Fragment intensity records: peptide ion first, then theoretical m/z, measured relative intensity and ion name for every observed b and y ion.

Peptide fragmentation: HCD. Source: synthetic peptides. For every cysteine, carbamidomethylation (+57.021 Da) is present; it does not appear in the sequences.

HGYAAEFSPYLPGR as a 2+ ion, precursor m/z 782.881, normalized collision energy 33
[175.119,17.7] (y1)
[195.088,100.0] (b2)
[232.140,2.5] (y2)
[329.193,51.8] (y3)
[358.151,49.6] (b3)
[429.188,26.4] (b4)
[442.277,7.7] (y4)
[500.225,18.6] (b5)
[605.341,2.2] (y5)
[629.268,19.2] (b6)
[702.393,35.9] (y6)
[776.336,11.1] (b7)
[789.425,32.9] (y7)
[863.368,12.2] (b8)
[936.494,43.8] (y8)
[1065.536,34.3] (y9)
[1123.484,5.4] (b10)
[1136.573,45.7] (y10)
[1207.611,55.1] (y11)
[1236.568,9.6] (b11)
[1370.674,44.3] (y12)
[1427.695,56.6] (y13)

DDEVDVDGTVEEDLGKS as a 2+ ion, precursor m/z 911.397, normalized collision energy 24
[231.061,23.3] (b2)
[291.166,23.2] (y3)
[360.104,100.0] (b3)
[404.250,14.3] (y4)
[459.172,38.3] (b4)
[574.199,34.6] (b5)
[673.268,31.8] (b6)
[777.362,30.1] (y7)
[876.431,27.9] (y8)
[1034.500,31.7] (y10)
[1149.527,83.6] (y11)
[1248.595,27.5] (y12)
[1363.622,60.7] (y13)
[1462.691,15.9] (y14)

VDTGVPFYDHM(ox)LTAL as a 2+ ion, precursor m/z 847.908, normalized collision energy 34
[132.102,7.8] (y1)
[203.139,11.4] (y2)
[215.103,41.6] (b2)
[304.187,3.5] (y3)
[316.150,13.5] (b3)
[373.172,100.0] (b4)
[472.240,20.9] (b5)
[564.306,1.9] (y5)
[569.293,1.3] (b6)
[612.292,7.1] (y10 2+)
[701.365,15.3] (y6)
[798.374,1.3] (y14 2+)
[816.392,5.4] (y7)
[979.455,5.5] (y8)
[1126.524,3.8] (y9)
[1223.577,43.0] (y10)
[1278.546,1.2] (b11)
[1379.666,1.5] (y12)

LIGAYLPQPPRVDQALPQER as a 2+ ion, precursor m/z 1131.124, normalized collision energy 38
[175.119,67.5] (y1)
[227.175,17.4] (b2)
[284.197,30.0] (b3)
[304.162,2.6] (y2)
[355.234,34.9] (b4)
[518.297,38.1] (b5)
[529.273,45.3] (y4)
[631.381,4.3] (b6)
[642.357,14.0] (y5)
[703.381,33.7] (y12 2+)
[713.394,9.0] (y6)
[815.937,27.3] (y14 2+)
[841.453,100.0] (y7)
[872.479,11.1] (y15 2+)
[954.010,3.1] (y16 2+)
[956.480,10.0] (y8)
[989.529,3.1] (y17 2+)
[1018.040,8.3] (y18 2+)
[1055.548,9.2] (y9)
[1074.582,10.7] (y19 2+)
[1420.795,56.1] (b13)

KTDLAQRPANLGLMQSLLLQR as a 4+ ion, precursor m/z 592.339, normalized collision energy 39
[173.092,2.9] (b3 2+)
[175.119,71.2] (y1)
[230.150,3.1] (b2)
[265.176,2.4] (y4 2+)
[303.178,27.1] (y2)
[304.175,2.8] (b8 3+)
[329.182,2.6] (b6 2+)
[345.177,6.6] (b3)
[407.233,2.6] (b7 2+)
[416.262,62.1] (y3)
[429.264,2.7] (y7 2+)
[458.261,3.6] (b4)
[529.346,100.0] (y4)
[548.299,41.0] (b10 2+)
[604.841,7.9] (b11 2+)
[633.352,83.3] (b12 2+)
[642.430,32.0] (y5)
[689.894,57.7] (b13 2+)
[729.462,66.2] (y6)
[755.414,11.3] (b14 2+)
[813.458,7.5] (b7)
[819.443,6.6] (b15 2+)
[857.520,28.9] (y7)
[988.561,4.9] (y8)
[1265.696,9.9] (b12)
[1378.780,3.9] (b13)

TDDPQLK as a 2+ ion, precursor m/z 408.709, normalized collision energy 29
[147.113,11.4] (y1)
[217.082,31.8] (b2)
[243.158,1.4] (y4 2+)
[260.197,10.9] (y2)
[332.109,9.2] (b3)
[388.255,4.7] (y3)
[485.308,100.0] (y4)
[600.335,38.6] (y5)
[715.362,35.3] (y6)

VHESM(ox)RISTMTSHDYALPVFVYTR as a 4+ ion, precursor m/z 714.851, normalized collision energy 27
[175.119,5.9] (y1)
[237.135,17.1] (b2)
[276.167,2.8] (y2)
[366.177,4.9] (b3)
[439.230,4.1] (y3)
[441.248,32.0] (y7 2+)
[497.790,6.8] (y8 2+)
[538.298,12.0] (y4)
[543.577,29.6] (b14 3+)
[597.931,35.0] (b15 3+)
[621.610,66.5] (b16 3+)
[645.302,2.8] (b11 2+)
[659.305,16.5] (b17 3+)
[685.367,41.2] (y5)
[691.656,4.6] (b18 3+)
[724.679,2.7] (b19 3+)
[757.348,3.5] (b13 2+)
[784.435,16.6] (y6)
[814.861,13.0] (b14 2+)
[831.075,3.2] (y21 3+)
[874.089,9.5] (y22 3+)
[881.488,100.0] (y7)
[896.393,8.5] (b15 2+)
[931.912,41.8] (b16 2+)
[956.462,4.1] (b8)
[988.454,37.3] (b17 2+)
[994.572,6.4] (y8)
[1065.609,8.9] (y9)
[1086.514,4.4] (b19 2+)
[1202.593,4.7] (y20 2+)
[1228.672,3.1] (y10)
[1343.699,2.8] (y11)

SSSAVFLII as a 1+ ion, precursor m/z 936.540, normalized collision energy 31
[245.186,39.9] (y2)
[333.140,85.7] (b4)
[432.209,100.0] (b5)
[579.277,81.3] (b6)
[692.361,65.8] (b7)
[805.445,14.1] (b8)

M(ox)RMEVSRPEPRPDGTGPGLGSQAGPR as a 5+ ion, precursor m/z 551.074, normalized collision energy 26
[175.119,2.9] (y1)
[200.619,0.8] (y4 2+)
[264.648,2.9] (y5 2+)
[272.172,3.8] (y2)
[308.164,3.4] (y6 2+)
[329.193,25.9] (y3)
[336.675,2.3] (y7 2+)
[393.217,1.5] (y8 2+)
[400.230,42.2] (y4)
[453.718,1.0] (b7 2+)
[470.254,0.8] (y10 2+)
[508.262,0.8] (y16 3+)
[528.289,17.3] (y5)
[533.257,6.6] (b13 3+)
[552.264,46.6] (b14 3+)
[566.766,5.1] (b9 2+)
[583.627,1.0] (y18 3+)
[585.947,1.1] (b15 3+)
[604.954,21.6] (b16 3+)
[615.321,11.0] (y6)
[635.313,6.8] (y14 2+)
[637.305,1.9] (b17 3+)
[656.312,100.0] (b18 3+)
[672.342,19.3] (y7)
[693.342,1.5] (b11 2+)
[694.007,36.4] (b19 3+)
[697.023,3.5] (y21 3+)
[713.014,31.7] (b20 3+)
[741.869,1.1] (b12 2+)
[742.025,10.1] (b21 3+)
[784.711,3.6] (b22 3+)

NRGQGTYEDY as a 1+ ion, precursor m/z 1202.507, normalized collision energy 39
[182.081,28.1] (y1)
[271.151,100.0] (b2)
[297.108,22.3] (y2)
[328.173,77.8] (b3)
[456.231,15.8] (b4)
[513.253,10.1] (b5)
[589.214,2.6] (y4)
[614.300,6.2] (b6)
[777.364,7.1] (b7)
[906.406,30.0] (b8)
[1021.433,56.3] (b9)
[1088.464,4.0] (y9)

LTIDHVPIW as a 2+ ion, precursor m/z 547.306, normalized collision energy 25
[205.097,68.0] (y1)
[215.139,11.2] (b2)
[318.181,5.3] (y2)
[340.192,1.6] (b6 2+)
[388.719,13.8] (b7 2+)
[415.234,12.0] (y3)
[445.261,3.8] (b8 2+)
[490.764,0.8] (y8 2+)
[514.302,1.3] (y4)
[580.309,4.2] (b5)
[679.377,38.8] (b6)
[766.388,3.2] (y6)
[776.430,10.5] (b7)
[879.472,15.2] (y7)
[889.514,100.0] (b8)
[980.520,7.0] (y8)

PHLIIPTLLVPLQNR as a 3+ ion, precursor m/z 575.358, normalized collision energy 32
[175.119,1.9] (y1)
[235.119,5.0] (b2)
[314.182,22.6] (y5 2+)
[336.216,0.7] (b6 2+)
[348.203,3.1] (b3)
[363.716,2.4] (y6 2+)
[386.739,3.6] (b7 2+)
[417.220,5.6] (y3)
[443.281,4.8] (b8 2+)
[461.287,9.0] (b4)
[499.823,0.9] (b9 2+)
[530.305,5.3] (y4)
[574.371,17.7] (b5)
[627.357,100.0] (y5)
[726.426,11.8] (y6)
[772.472,12.7] (b7)
[839.510,6.6] (y7)
[885.556,32.4] (b8)
[952.594,1.6] (y8)
[998.640,16.1] (b9)
[1097.708,1.6] (b10)

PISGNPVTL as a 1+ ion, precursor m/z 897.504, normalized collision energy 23
[429.271,57.0] (y4)
[469.241,100.0] (b5)
[566.293,8.7] (b6)
[665.362,95.2] (b7)
[687.367,17.1] (y7)
[766.409,68.5] (b8)